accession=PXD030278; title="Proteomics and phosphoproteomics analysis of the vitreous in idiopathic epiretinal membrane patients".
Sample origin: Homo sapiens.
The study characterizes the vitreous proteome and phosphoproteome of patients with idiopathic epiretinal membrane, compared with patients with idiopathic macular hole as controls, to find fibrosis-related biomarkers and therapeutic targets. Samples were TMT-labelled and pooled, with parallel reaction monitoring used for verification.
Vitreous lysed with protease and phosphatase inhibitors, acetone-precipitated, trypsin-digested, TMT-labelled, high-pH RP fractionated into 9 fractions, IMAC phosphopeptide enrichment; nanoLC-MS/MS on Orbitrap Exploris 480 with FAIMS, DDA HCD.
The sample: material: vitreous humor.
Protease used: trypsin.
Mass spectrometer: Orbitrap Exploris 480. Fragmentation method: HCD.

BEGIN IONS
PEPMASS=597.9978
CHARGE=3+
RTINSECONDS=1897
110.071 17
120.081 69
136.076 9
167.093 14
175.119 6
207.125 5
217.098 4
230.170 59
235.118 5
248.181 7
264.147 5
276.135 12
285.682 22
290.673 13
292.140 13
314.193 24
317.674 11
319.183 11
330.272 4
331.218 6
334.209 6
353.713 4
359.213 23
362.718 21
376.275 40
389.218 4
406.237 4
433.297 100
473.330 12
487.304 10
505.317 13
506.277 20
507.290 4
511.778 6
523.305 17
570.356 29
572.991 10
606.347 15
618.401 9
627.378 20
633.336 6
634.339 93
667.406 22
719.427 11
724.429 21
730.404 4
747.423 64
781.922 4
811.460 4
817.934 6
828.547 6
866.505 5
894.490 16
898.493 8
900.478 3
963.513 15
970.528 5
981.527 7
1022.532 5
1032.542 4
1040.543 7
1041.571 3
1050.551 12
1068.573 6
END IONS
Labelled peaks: 376.275 = y1+ +K[+229.1629], 433.297 = y2+ +G, 627.378 = y3+ +H[+57.0215], 314.193 = y3++, 724.429 = y4+ +P, 362.718 = y4++, 811.460 = y5+ +S, 406.237 = y5++, 898.493 = y6+ +S, 359.213 = b1+ +[+229.1629]-E, 506.277 = b2+ +F, 634.339 = b3+ +Q, 747.423 = b4+ +L, 894.490 = b5+ +F, 981.527 = b6+ +S, 730.404 = b4-NH3+, 963.513 = b6-H2O+, 1050.551 = b7-H2O+, 331.218 = a1+, 606.347 = a3+, 719.427 = a4+, 264.147 = PH[+57.0215]-CO internal, 276.135 = FQ internal, 292.140 = PH[+57.0215] internal, 389.218 = FQL internal, 110.071 = imm H, 120.081 = imm F, 230.170 = intact tag
Leading candidate: [+229.1629]-EFQLFSSPH[+57.0215]GK[+229.1629] [75%]
Neutral mass: 1790.972 Da